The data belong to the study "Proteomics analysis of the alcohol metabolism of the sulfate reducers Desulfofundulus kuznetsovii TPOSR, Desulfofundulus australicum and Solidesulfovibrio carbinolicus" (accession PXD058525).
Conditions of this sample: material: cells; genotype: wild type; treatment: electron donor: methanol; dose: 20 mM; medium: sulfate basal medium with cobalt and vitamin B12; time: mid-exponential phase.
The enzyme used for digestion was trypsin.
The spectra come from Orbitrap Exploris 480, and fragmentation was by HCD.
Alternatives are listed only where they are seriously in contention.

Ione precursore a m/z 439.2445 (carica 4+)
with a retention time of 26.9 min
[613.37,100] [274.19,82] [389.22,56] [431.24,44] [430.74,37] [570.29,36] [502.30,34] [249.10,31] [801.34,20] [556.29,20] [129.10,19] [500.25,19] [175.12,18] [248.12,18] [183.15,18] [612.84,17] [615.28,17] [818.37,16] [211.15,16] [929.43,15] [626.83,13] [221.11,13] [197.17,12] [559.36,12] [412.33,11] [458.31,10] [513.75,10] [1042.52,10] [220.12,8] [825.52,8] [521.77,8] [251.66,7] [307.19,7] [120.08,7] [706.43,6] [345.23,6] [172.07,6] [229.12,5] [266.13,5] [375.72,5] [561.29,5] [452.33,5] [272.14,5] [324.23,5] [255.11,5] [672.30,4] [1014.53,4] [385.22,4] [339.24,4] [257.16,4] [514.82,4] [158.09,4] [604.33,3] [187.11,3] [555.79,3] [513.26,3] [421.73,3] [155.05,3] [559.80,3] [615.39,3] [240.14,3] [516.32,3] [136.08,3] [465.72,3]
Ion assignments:
* 175.12 = y1
* 274.19 = y2
* 389.22 = y3
* 502.30 = y4
* 251.66 = y4^2
* 615.39 = y5
* 825.52 = y7
* 272.14 = b2
* 385.22 = b3
* 500.25 = b4
* 615.28 = b5
* 672.30 = b6
* 801.34 = b7
* 929.43 = b8
* 513.75 = b9^2
* 570.29 = b10^2
* 626.83 = b11^2
* 158.09 = y1-NH3
* 257.16 = y2-NH3
* 255.11 = b2-NH3
* 561.29 = b10-H2O^2
* 183.15 = internal-PL-CO
* 211.15 = internal-PL
* 229.12 = internal-LD
* 324.23 = internal-PLL
* 339.24 = internal-KPL
* 452.33 = internal-KPLL
ID: DRLDN(deam)GEKPLLLDVR (prob. 99%)
Source protein: Pyridine nucleotide-disulfide oxidoreductase (C3Y92_12115, A0A4P6HL50) | Location: 472-486 | Neutral mass: 1752.949 Da